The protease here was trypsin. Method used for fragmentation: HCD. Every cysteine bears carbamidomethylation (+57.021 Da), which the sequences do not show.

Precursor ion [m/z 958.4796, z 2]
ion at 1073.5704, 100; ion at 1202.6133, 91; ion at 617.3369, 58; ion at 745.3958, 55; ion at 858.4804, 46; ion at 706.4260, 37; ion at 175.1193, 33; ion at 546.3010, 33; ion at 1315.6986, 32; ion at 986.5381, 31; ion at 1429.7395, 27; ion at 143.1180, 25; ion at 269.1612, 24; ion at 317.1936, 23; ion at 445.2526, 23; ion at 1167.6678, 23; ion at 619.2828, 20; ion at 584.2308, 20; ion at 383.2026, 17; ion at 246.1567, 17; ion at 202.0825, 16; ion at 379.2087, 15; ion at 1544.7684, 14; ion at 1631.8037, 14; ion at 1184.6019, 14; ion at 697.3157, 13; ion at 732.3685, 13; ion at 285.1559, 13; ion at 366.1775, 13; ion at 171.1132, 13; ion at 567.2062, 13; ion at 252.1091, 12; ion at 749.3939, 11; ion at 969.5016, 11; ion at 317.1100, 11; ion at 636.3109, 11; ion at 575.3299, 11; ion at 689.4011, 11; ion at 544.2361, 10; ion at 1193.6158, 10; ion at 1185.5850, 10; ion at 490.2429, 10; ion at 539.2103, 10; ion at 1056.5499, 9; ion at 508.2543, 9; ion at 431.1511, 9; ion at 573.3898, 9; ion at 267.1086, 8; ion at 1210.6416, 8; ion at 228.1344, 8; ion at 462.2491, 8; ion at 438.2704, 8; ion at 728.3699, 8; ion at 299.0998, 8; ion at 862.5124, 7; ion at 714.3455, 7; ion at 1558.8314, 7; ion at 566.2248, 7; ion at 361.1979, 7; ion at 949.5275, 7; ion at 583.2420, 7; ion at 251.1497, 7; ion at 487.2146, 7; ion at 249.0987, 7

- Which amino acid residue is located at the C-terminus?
  Arginine, symbol R.

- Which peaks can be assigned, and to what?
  {"175.1193": "y1", "246.1567": "y2", "317.1936": "y3", "445.2526": "y4", "546.3010": "y5", "617.3369": "y6", "745.3958": "y7", "858.4804": "y8", "986.5381": "y9", "1073.5704": "y10", "1202.6133": "y11", "1315.6986": "y12", "1429.7395": "y13", "1544.7684": "y14", "1631.8037": "y15", "171.1132": "b2", "285.1559": "b3", "487.2146": "b5", "714.3455": "b7", "728.3699": "y7-NH3", "1056.5499": "y10-NH3", "1184.6019": "y11-H2O", "1185.5850": "y11-NH3", "583.2420": "b6-H2O", "584.2308": "b6-NH3", "697.3157": "b7-NH3", "143.1180": "a2", "202.0825": "int(NS)", "228.1344": "int(IN)", "299.0998": "int(NSN[+0.9840]-H2O)", "317.1100": "int(NSN[+0.9840])", "431.1511": "int(NSN[+0.9840]N)"}

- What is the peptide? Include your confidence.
  GINSN[+0.9840]NLESQLQATQAAR
Posterior probability: 99%

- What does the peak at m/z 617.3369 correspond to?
  m/z 617.3369 represents y6, namely the last 6 residues (ATQAAR), charge 1+.

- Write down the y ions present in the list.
  y1, y2, y3, y4, y5, y6, y7, y8, y9, y10, y11, y12, y13, y14 and y15.

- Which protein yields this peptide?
  Importin subunit alpha-1 (Kpna2, P52293), residues 84 to 101.

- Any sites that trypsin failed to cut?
  No missed sites.